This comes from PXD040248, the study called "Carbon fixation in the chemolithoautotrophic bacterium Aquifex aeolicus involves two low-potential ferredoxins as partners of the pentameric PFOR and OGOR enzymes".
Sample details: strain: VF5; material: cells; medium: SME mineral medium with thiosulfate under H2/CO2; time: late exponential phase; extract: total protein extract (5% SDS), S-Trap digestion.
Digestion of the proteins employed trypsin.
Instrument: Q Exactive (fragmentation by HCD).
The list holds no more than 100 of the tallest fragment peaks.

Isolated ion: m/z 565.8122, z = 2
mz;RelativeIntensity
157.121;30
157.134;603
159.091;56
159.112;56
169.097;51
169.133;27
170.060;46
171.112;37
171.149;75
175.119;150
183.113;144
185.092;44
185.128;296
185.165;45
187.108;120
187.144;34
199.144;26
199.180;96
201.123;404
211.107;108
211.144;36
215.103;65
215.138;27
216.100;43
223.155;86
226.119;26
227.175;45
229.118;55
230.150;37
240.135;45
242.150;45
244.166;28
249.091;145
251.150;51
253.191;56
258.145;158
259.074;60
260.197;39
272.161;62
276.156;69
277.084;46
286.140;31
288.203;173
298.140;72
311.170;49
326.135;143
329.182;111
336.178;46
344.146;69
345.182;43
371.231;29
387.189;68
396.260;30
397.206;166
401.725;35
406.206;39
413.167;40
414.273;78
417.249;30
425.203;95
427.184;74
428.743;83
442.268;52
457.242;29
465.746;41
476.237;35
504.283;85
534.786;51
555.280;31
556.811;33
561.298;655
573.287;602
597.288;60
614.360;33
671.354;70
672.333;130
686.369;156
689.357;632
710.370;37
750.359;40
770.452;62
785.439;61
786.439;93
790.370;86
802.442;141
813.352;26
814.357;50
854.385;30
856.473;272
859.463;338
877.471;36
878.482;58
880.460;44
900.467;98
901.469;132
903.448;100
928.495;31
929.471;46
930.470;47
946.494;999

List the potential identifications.
ALSGLQGSEIR
Reliability: 99%

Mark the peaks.
y9	946.494
y5	561.298
y6	689.357
a2	157.134
LS internal	201.123
y8	859.463
b2	185.128
y2	288.203
LSG internal	258.145
y1	175.119
LS-H2O internal	183.113
y7	802.442
y6-NH3	672.333
b4	329.182
a5	414.273
GSEI internal	387.189
b3	272.161
b5	442.268
b4-H2O	311.170
y9-NH3 isotope	930.470
y6-H2O²⁺	336.178
y9-NH3	929.471
LSG-H2O internal	240.135
LQ internal	242.150
y6²⁺	345.182
GL internal	171.112
y7²⁺	401.725
precursor-H2O²⁺	556.811
y3	417.249
LSGL internal	371.231
a3	244.166